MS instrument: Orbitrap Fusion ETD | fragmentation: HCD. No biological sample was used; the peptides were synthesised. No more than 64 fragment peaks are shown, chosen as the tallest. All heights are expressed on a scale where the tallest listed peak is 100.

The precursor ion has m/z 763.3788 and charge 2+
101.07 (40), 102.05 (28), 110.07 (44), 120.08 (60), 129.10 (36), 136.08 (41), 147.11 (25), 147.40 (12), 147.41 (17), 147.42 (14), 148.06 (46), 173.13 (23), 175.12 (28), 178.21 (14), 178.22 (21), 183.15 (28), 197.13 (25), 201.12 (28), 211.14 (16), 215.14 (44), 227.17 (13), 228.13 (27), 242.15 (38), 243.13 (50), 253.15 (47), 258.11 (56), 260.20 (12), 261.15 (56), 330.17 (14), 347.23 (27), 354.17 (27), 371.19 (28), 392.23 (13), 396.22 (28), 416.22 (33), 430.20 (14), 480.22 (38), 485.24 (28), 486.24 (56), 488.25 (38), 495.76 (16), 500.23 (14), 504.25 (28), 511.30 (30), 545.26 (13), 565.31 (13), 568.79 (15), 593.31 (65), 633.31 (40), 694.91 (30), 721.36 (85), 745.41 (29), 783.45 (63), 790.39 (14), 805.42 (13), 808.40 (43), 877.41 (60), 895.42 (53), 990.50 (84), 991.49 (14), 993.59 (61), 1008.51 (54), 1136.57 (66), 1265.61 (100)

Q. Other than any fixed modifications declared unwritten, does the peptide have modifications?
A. No modifications to list.

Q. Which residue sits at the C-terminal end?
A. Glutamate (E)

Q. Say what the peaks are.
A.
1265.61: b11
721.36: b6
990.50: b9-H2O
1136.57: b10
593.31: b5
877.41: b8-H2O
258.11: int QE
261.15: y2
1008.51: b9
895.42: b8
243.13: y2-H2O
148.06: y1
110.07: Imm-H
808.40: b7
101.07: Imm-Q
633.31: b11²⁺
480.22: b4
242.15: int LQ
416.22: int LQSS
201.12: int SL
102.05: Imm-E
371.19: int LQE
228.13: int VQ
173.13: int SL-CO
495.76: b9-H2O²⁺
568.79: b10²⁺
790.39: b7-H2O
500.23: y4-H2O
991.49: b9-NH3
565.31: a5

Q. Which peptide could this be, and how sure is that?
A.
#1 DVQHLQSSLQELE, probability 99%